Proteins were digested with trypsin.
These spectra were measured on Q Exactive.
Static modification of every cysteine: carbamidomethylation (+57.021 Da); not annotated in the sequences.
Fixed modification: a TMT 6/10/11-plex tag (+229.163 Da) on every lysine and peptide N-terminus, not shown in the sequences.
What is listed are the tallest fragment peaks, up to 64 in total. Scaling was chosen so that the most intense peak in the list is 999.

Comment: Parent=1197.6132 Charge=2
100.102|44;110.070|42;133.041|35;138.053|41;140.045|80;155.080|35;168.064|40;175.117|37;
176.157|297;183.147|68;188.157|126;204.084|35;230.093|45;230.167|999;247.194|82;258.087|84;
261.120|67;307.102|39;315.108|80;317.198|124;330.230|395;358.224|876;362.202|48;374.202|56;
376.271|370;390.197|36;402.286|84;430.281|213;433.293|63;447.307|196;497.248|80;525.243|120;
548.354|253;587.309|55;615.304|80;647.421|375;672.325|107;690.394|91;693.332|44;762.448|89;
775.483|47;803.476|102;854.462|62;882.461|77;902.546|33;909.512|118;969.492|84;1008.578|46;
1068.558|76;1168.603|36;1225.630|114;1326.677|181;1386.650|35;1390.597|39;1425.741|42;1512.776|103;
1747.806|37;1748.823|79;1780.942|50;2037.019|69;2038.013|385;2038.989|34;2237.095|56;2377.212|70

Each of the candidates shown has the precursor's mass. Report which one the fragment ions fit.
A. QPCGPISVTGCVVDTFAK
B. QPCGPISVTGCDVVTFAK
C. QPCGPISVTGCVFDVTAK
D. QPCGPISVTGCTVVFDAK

Pick C, QPCGPISVTGCVFDVTAK.

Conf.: fairly confident, 90%
Peak annotations:
| m/z | ion |
|---|---|
| 230.167 | tag ion |
| 358.224 | b1 |
| 330.230 | a1 |
| 647.421 | y4 |
| 376.271 | y1 |
| 548.354 | y3 |
| 430.281 | y2-NH3 |
| 447.307 | y2 |
| 1326.677 | y10 |
| 525.243 | PCGPI internal |
| 909.512 | y6 |
| 1225.630 | y9 |
| 672.325 | b4 |
| 1512.776 | y12 |
| 762.448 | y5 |
| 969.492 | b7 |
| 258.087 | PC internal |
| 315.108 | PCG internal |
| 615.304 | b3 |
| 882.461 | b6 |
| 1068.558 | b8 |
| 2037.019 | y17 |
| 854.462 | a6 |
| 587.309 | a3 |
| 1008.578 | y7 |
| 230.093 | PC-CO internal |
| 1425.741 | y11 |
| 1747.806 | b14 |
| 1168.603 | y8 |
| 133.041 | immonium C(cam) |
| 1386.650 | b11 |
| 155.080 | GP internal |